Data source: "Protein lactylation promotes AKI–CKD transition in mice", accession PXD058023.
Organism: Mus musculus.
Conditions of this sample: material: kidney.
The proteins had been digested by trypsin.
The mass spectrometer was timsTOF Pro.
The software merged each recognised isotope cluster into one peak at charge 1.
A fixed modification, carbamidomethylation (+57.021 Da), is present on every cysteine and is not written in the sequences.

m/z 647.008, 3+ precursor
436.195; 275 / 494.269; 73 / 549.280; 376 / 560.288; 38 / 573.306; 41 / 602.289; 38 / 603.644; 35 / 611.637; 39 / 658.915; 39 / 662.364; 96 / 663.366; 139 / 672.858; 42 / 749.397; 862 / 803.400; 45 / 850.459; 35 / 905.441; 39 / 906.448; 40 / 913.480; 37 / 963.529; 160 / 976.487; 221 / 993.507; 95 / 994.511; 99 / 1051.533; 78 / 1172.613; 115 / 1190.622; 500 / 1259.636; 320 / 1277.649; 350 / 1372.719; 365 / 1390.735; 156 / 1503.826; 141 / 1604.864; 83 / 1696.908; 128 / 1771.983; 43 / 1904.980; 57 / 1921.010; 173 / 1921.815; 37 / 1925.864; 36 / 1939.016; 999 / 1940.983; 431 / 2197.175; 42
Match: AATHIPAAGDAK(hib)SIITCR
P(correct): 90%
Lower-ranked matches: none
Modifications: hydroxyisobutyrylation on K12
Calculated mass: 1937.9993 Da
Intensity explained: 75%
Backbone bonds with an ion: 9 of 17
Residues the ladder does not order: A1-I5, P6-A7, A8-D10, C17-R18
Annotation:
- 436.20: y3
- 494.27: b5
- 549.28: y4
- 573.31: b6-18
- 662.36: b7
- 749.40: y6
- 905.44: b10
- 906.45: b10 iso1
- 963.53: y7
- 976.49: b11
- 1172.61: b12-18
- 1190.62: b12
- 1259.64: b13-18
- 1277.65: b13
- 1372.72: b14-18
- 1390.74: b14
- 1503.83: b15
- 1604.86: b16
- 1939.02: prec